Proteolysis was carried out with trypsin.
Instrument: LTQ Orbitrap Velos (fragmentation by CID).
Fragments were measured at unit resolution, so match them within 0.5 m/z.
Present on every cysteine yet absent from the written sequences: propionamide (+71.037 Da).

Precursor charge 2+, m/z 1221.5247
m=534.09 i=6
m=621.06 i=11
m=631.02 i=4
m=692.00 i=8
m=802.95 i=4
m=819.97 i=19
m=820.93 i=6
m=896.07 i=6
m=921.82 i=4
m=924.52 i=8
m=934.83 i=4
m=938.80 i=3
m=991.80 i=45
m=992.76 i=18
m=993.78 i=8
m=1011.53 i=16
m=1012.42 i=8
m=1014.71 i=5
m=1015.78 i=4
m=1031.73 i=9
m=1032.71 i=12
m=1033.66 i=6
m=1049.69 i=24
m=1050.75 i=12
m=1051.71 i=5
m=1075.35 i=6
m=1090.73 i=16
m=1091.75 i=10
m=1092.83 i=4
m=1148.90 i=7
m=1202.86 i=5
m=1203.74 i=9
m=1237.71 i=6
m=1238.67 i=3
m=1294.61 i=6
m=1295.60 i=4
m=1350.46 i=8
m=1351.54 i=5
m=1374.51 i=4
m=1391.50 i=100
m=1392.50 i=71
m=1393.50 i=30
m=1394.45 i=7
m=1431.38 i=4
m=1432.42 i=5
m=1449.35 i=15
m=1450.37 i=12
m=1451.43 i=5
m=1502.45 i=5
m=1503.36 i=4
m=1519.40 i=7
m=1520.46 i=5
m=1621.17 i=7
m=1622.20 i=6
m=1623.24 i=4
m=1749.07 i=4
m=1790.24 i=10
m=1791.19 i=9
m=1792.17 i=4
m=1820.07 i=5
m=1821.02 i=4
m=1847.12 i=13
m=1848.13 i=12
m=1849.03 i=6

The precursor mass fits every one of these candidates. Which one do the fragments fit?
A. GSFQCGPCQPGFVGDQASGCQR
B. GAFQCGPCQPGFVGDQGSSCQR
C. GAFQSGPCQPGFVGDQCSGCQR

Candidate A: GSFQCGPCQPGFVGDQASGCQR.

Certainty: 99%
Matched peaks:
534.09	y4
621.06	y5
692.00	y6
819.97	y7
820.93	y7 M+1
1374.51	y13-H2O
1392.50	y13
1393.50	y13 M+1
1432.42	b13-H2O
1502.45	y14-H2O
1503.36	y14-H2O M+1